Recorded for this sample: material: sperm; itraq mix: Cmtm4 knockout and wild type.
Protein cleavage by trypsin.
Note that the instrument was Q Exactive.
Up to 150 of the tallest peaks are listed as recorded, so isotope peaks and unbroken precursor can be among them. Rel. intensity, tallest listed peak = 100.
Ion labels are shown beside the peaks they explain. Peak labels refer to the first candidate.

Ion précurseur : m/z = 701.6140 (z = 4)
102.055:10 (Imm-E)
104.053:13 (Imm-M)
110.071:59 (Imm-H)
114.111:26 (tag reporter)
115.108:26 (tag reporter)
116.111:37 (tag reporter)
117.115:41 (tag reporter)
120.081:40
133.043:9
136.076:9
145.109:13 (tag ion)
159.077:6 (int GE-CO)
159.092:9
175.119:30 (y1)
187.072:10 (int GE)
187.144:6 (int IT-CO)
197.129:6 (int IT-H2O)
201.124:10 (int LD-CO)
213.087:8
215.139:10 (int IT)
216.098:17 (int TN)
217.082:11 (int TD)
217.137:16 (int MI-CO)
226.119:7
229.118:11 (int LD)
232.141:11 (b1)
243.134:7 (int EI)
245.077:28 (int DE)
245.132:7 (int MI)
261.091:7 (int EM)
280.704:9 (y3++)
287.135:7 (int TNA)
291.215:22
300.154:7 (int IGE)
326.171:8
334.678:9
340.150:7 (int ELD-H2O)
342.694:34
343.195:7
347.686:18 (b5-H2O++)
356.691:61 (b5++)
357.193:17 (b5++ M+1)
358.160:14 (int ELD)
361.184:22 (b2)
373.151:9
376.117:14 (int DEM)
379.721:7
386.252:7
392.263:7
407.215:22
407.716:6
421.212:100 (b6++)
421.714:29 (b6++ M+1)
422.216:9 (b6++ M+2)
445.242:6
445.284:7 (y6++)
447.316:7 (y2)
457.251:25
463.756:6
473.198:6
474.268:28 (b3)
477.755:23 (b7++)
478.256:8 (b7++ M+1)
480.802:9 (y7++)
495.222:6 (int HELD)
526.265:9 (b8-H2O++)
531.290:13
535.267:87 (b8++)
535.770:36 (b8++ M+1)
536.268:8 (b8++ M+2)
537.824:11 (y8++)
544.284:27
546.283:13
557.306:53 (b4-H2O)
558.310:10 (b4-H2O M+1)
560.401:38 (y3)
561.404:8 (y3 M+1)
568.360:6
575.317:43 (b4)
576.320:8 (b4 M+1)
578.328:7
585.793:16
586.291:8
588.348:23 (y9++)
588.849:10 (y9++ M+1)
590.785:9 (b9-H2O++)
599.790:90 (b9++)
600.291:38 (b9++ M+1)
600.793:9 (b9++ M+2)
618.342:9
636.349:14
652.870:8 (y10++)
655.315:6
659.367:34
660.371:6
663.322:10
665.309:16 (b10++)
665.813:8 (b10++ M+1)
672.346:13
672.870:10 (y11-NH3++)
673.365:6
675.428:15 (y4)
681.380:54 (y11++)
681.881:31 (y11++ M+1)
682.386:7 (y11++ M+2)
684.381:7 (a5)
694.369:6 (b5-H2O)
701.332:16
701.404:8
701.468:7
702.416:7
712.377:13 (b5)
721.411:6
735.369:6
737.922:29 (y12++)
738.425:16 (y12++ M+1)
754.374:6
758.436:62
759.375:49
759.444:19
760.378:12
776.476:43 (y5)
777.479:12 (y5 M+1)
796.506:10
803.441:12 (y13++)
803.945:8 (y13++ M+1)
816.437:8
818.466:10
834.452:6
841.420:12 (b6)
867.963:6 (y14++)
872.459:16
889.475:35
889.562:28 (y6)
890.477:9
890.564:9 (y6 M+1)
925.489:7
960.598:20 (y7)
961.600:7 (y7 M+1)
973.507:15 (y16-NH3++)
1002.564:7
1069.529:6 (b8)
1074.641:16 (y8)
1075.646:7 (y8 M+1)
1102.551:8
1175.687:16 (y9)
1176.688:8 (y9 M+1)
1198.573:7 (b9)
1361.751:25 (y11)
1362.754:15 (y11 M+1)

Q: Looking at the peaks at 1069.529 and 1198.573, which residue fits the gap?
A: The residue mass of glutamate (E) is 129.043, which matches the gap of 129.044.

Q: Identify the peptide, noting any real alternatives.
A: [iTRAQ4plex]-SEITHELDEMIGETNALTDIK[iTRAQ4plex]R - 0.99

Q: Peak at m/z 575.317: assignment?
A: That's b4 at m/z 575.317, in other words the first 4 residues (SEIT), charge 1+.

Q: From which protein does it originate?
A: Tektin-3 (Tekt3, Q6X6Z7), residues 158 to 179.